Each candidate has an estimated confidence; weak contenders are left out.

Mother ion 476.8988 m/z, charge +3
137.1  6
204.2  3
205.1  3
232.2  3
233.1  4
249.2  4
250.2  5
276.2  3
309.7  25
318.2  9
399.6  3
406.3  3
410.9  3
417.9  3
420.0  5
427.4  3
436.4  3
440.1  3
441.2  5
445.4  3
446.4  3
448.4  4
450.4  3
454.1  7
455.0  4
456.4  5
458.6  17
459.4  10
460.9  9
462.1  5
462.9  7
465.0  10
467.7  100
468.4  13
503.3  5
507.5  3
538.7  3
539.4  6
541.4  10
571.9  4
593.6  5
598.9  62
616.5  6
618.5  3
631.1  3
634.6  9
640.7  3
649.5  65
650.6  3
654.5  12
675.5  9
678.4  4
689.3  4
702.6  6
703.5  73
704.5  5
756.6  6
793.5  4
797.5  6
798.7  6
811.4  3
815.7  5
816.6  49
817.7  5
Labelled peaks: 450.4 [y3 +VR(+10.01)R(+10.01)], 618.5 [y5 +PA], 309.7 [y5++], 410.9 [y7++ +SD], 467.7 [y8++ +N], 541.4 [y9++ +F], 598.9 [y10++ +D], 649.5 [y11++ +T], 233.1 [b2 +MT], 811.4 [b7], 205.1 [a2]
Assignment: MTDFNSDPAVR(+10.01)R(+10.01)
Match probability: 99%
Mods: a heavy SILAC label on R11 and a heavy SILAC label on R12
Formula: C46[13C]12H93N11[15N]8O20S
Calculated monoisotopic mass: 1427.6730 Da
Error: +1.1 ppm
Bond coverage: 7 of 11
From protein: GTPase Obg (obg, A6QHI6)
Protein positions: 383-394
Observed mass: 1427.675 Da
Residues whose order the peaks leave open: S6-D7, P8-A9, V10-R12

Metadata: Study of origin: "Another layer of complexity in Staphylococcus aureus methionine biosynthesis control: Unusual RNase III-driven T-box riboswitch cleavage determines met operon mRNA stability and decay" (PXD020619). Sample organism: Staphylococcus aureus subsp. aureus str. Newman. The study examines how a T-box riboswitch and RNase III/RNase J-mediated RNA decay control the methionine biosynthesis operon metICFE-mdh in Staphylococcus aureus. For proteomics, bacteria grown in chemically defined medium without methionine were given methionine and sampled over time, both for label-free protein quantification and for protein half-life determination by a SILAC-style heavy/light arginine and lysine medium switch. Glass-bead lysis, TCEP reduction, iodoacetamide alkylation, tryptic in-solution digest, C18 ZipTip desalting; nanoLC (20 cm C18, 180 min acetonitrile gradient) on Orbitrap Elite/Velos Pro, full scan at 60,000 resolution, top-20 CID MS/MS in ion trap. Protease: trypsin. The fragmentation method was CID. The fragment scans are low resolution (about ±0.5 m/z).